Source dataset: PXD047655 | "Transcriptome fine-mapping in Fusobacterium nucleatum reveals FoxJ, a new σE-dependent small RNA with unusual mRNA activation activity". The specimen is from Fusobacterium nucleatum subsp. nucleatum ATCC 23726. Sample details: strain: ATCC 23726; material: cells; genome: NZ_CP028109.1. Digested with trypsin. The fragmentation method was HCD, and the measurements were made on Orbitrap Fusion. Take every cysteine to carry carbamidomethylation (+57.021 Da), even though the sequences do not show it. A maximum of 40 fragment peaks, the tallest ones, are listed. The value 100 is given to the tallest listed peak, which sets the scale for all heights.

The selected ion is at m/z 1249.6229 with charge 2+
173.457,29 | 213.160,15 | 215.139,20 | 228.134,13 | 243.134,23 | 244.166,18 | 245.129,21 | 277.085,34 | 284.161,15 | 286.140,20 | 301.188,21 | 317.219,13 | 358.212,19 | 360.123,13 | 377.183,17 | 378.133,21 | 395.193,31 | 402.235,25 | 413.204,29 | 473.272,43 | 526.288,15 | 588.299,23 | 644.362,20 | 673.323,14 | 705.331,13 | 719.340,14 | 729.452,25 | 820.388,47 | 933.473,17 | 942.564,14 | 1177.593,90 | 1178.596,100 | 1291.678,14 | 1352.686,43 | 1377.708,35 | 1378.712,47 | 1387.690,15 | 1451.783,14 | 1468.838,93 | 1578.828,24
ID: ELSTLM[Oxidation]ETSISLPFITMDATGPK
Probability: 0.99
Elemental formula: C109H180N24O38S2 | Theoretical neutral mass: 2497.2332 Da | Mass error: -0.8 ppm | Matched intensity: 60% | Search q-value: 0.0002 | Protein match: Chaperone protein DnaK (dnaK, Q8RH05) | Organism: Fusobacterium nucleatum | Precursor neutral mass: 2497.231 Da | Order not shown by the fragments: E1-L2, S3-I10, S11-L12, P13-F14, I15-T16, P22-K23
Peak labels: 215.139 is a2, 243.134 is b2, 244.166 is y2, 245.129 is int PF, 277.085 is int M[Oxidation]E, 284.161 is y3-NH3, 301.188 is y3, 358.212 is int LPF, 360.123 is int M[Oxidation]ET-H2O, 378.133 is int M[Oxidation]ET, 402.235 is y4, 413.204 is b4-H2O, 473.272 is y5, 526.288 is b5-H2O, 588.299 is y6, 673.323 is b6-H2O, 705.331 is int PFITMD, 719.340 is y7, 933.473 is y9, 1177.593 is y11, 1178.596 is y11 isotope, 1377.708 is y13, 1378.712 is y13 isotope